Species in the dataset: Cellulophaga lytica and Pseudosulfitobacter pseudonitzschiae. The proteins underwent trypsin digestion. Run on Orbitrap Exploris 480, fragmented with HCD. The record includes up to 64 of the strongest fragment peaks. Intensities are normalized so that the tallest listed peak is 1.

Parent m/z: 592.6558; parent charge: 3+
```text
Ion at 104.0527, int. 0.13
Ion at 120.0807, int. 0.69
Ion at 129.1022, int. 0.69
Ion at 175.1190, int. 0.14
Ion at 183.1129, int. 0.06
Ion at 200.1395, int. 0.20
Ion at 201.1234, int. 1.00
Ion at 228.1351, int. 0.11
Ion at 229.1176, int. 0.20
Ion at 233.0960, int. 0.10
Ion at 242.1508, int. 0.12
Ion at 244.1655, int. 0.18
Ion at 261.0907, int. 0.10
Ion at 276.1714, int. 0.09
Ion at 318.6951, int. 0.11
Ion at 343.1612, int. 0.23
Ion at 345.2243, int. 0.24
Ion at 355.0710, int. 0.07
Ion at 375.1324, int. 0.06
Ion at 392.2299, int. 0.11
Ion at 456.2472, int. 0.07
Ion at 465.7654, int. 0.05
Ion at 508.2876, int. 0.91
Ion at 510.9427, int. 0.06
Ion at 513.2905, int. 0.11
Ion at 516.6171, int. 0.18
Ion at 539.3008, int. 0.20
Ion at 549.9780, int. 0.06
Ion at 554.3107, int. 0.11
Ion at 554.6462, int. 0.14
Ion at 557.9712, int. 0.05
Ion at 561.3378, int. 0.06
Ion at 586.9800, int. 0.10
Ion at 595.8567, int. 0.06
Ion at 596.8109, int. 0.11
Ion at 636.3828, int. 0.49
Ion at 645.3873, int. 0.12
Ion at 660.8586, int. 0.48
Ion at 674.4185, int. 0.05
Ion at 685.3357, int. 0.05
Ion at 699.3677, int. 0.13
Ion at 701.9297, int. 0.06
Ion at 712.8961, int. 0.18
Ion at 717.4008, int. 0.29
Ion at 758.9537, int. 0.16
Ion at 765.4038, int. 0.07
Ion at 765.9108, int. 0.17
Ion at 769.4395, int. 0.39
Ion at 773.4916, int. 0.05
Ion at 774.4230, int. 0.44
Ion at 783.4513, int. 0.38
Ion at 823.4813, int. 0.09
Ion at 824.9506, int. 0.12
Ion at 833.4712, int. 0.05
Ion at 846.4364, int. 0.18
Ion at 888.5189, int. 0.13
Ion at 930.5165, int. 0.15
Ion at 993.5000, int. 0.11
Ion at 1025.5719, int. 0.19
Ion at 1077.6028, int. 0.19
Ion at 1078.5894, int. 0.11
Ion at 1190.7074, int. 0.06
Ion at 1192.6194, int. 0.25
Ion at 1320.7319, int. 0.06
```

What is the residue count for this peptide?
It contains 14 residues.

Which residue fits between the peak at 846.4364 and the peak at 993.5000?
The two peaks differ by 147.0636; this matches phenylalanine (F), residue mass 147.0684.

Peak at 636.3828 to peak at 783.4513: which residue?
Delta = 147.0685; match: phenylalanine (F) (residue mass 147.0684).

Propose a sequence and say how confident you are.
DLNLKDFFFKYGIR, high

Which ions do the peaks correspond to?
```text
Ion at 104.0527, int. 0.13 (?)
Ion at 120.0807, int. 0.69 (F immonium)
Ion at 129.1022, int. 0.69 (?)
Ion at 175.1190, int. 0.14 (y(1))
Ion at 183.1129, int. 0.06 (?)
Ion at 200.1395, int. 0.20 (internal LN-CO)
Ion at 201.1234, int. 1.00 (a(2))
Ion at 228.1351, int. 0.11 (internal LN)
Ion at 229.1176, int. 0.20 (b(2))
Ion at 233.0960, int. 0.10 (?)
Ion at 242.1508, int. 0.12 (?)
Ion at 244.1655, int. 0.18 (?)
Ion at 261.0907, int. 0.10 (?)
Ion at 276.1714, int. 0.09 (internal FK)
Ion at 318.6951, int. 0.11 (y(5)^2)
Ion at 343.1612, int. 0.23 (b(3))
Ion at 345.2243, int. 0.24 (y(3))
Ion at 355.0710, int. 0.07 (?)
Ion at 375.1324, int. 0.06 (?)
Ion at 392.2299, int. 0.11 (y(6)^2)
Ion at 456.2472, int. 0.07 (b(4))
Ion at 465.7654, int. 0.05 (y(7)^2)
Ion at 508.2876, int. 0.91 (y(4))
Ion at 510.9427, int. 0.06 (?)
Ion at 513.2905, int. 0.11 (?)
Ion at 516.6171, int. 0.18 (y(12)^3)
Ion at 539.3008, int. 0.20 (y(8)^2)
Ion at 549.9780, int. 0.06 (?)
Ion at 554.3107, int. 0.11 (y(13)^3)
Ion at 554.6462, int. 0.14 (y(13)^3 iso1)
Ion at 557.9712, int. 0.05 (?)
Ion at 561.3378, int. 0.06 (?)
Ion at 586.9800, int. 0.10 (parent-NH3^3)
Ion at 595.8567, int. 0.06 (?)
Ion at 596.8109, int. 0.11 (y(9)^2)
Ion at 636.3828, int. 0.49 (y(5))
Ion at 645.3873, int. 0.12 (?)
Ion at 660.8586, int. 0.48 (y(10)^2)
Ion at 674.4185, int. 0.05 (?)
Ion at 685.3357, int. 0.05 (?)
Ion at 699.3677, int. 0.13 (b(6))
Ion at 701.9297, int. 0.06 (?)
Ion at 712.8961, int. 0.18 (?)
Ion at 717.4008, int. 0.29 (y(11)^2)
Ion at 758.9537, int. 0.16 (?)
Ion at 765.4038, int. 0.07 (?)
Ion at 765.9108, int. 0.17 (y(12)-NH3^2)
Ion at 769.4395, int. 0.39 (?)
Ion at 773.4916, int. 0.05 (?)
Ion at 774.4230, int. 0.44 (y(12)^2)
Ion at 783.4513, int. 0.38 (y(6))
Ion at 823.4813, int. 0.09 (?)
Ion at 824.9506, int. 0.12 (?)
Ion at 833.4712, int. 0.05 (?)
Ion at 846.4364, int. 0.18 (b(7))
Ion at 888.5189, int. 0.13 (?)
Ion at 930.5165, int. 0.15 (y(7))
Ion at 993.5000, int. 0.11 (b(8))
Ion at 1025.5719, int. 0.19 (?)
Ion at 1077.6028, int. 0.19 (?)
Ion at 1078.5894, int. 0.11 (?)
Ion at 1190.7074, int. 0.06 (?)
Ion at 1192.6194, int. 0.25 (y(9))
Ion at 1320.7319, int. 0.06 (?)
```